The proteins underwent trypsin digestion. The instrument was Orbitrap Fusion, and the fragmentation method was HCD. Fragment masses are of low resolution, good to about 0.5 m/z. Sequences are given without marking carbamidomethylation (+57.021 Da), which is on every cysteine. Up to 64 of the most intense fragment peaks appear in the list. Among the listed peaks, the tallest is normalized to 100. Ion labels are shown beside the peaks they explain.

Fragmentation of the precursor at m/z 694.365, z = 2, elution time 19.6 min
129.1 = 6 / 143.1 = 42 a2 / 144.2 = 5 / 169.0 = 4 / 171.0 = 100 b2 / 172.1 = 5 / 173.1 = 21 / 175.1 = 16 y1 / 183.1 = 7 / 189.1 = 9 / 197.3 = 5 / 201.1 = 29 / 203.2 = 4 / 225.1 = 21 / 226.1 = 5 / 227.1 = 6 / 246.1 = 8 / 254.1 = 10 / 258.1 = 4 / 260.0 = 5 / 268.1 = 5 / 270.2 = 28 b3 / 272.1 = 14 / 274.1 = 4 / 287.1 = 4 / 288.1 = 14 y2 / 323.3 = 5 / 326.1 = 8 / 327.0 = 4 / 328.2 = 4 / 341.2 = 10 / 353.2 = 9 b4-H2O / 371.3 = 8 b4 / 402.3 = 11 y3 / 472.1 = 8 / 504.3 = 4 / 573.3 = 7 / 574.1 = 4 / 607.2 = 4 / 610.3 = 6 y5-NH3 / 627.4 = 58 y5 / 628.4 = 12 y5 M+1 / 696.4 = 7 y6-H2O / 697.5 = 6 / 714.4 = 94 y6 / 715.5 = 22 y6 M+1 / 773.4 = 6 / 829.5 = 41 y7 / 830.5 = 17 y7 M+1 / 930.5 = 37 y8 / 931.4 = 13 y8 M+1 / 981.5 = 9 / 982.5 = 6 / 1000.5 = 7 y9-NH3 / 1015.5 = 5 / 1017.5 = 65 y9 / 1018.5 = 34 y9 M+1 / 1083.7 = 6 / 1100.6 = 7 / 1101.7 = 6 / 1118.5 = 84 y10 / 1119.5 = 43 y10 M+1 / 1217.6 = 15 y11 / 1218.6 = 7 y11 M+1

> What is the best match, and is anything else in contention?
VAVTSTDSPQNLR [confident, 99%]